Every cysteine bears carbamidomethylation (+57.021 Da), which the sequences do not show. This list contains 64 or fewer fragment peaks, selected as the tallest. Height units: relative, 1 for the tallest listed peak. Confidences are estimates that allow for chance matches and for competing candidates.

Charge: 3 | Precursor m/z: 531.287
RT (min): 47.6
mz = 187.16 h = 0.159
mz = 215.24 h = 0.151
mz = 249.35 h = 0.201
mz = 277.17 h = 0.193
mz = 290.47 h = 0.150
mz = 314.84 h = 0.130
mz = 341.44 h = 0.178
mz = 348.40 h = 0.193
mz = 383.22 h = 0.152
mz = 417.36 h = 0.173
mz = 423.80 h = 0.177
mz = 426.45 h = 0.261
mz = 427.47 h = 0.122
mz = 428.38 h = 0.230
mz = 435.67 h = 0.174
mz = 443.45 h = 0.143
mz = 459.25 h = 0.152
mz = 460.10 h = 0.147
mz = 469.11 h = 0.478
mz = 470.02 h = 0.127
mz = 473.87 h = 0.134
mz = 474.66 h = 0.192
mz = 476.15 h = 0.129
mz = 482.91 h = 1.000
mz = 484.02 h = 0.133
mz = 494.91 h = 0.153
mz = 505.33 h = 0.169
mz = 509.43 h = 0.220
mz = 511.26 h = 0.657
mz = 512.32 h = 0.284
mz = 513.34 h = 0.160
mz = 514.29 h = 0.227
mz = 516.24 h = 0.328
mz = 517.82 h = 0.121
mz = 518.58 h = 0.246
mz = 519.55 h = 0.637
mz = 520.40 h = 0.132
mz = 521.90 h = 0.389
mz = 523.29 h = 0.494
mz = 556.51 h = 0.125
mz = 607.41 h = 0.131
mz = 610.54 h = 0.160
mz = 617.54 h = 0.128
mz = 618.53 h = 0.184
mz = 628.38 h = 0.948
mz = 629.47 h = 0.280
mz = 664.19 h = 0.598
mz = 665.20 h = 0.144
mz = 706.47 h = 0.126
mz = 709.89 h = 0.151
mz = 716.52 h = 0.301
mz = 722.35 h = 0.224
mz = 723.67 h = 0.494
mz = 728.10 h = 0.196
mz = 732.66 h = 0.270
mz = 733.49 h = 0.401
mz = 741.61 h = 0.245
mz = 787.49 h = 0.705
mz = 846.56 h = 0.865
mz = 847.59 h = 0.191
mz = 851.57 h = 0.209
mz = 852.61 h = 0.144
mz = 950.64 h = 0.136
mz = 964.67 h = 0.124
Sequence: HKDIIDELVTSGHK (near certain)
Calculated monoisotopic mass: 1590.8366 Da
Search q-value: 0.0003
From protein: Dystonin (Dst, Q91ZU6)
Organism: Mus musculus
Precursor neutral mass: 1590.839 Da
Interpreted peaks: {"341.44": "y3", "428.38": "y4", "628.38": "y6", "741.61": "y7", "664.19": "y12²⁺", "728.10": "y13²⁺", "607.41": "b5", "722.35": "b6", "851.57": "b7", "426.45": "b7²⁺", "964.67": "b8", "723.67": "b13²⁺", "249.35": "b2-NH3", "482.91": "b8²⁺ or b13³⁺", "629.47": "y6+i", "852.61": "b7+i"}

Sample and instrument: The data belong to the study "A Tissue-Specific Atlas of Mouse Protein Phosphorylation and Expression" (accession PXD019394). The sample was taken from Mus musculus. Part of a tissue atlas of mouse protein expression and phosphorylation across nine tissues. These runs hold brain protein expression profiled by GeLC-MS, with 12 gel slices, and testis phosphoproteome profiled by SCX fractionation and IMAC enrichment, with 12 fractions each injected twice. The sample: run type: fraction series; material: brain; extract: whole proteome, in-gel tryptic digest; fraction: 1. Proteolytic enzyme: trypsin. MS2 spectra: CID, acquired on LTQ Orbitrap. Low-resolution MS/MS; allow 0.5 m/z on fragment masses.